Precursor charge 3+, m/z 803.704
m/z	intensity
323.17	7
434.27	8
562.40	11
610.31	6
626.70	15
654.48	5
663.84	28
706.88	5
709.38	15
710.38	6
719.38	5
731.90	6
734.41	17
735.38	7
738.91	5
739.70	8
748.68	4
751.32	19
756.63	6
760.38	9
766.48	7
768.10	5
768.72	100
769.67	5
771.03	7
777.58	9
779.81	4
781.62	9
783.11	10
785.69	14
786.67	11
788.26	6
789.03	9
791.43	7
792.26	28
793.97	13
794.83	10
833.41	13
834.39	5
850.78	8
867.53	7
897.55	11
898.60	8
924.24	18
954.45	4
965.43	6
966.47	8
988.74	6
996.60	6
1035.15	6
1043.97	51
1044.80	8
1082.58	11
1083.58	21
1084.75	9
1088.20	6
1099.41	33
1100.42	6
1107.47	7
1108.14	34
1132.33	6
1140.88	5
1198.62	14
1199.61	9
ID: [Acetyl]-HQGVM[Oxidation]VGMGQKDSYVGDEAQSK, probability 60%; [Acetyl]-HQGVMVGM[Oxidation]GQKDSYVGDEAQSK, probability 25%
Too few site-determining ions to place the modification firmly.
Precursor neutral mass: 2408.090 Da
Peak assignments (first sequence):
ion	m/z
y5	562.40
y12^2+ or b12^2+	663.84
y7	734.41
y7 iso1	735.38
y14^2+	756.63
b14^2+	789.03
y8	833.41
y8 iso1	834.39
y9	996.60
y10 or b10	1083.58
y11	1198.62
y11 iso1	1199.61

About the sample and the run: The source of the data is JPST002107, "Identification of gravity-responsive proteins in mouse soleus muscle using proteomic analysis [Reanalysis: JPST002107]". Material from Mus musculus was analysed. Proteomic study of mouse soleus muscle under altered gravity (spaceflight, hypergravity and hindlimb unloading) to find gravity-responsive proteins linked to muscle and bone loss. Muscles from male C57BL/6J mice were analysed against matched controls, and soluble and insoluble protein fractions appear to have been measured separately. Proteolysis was carried out with trypsin. Acquisition details: instrument LTQ Orbitrap Elite, fragmentation CID. The fragment scans are low resolution (about ±0.5 m/z).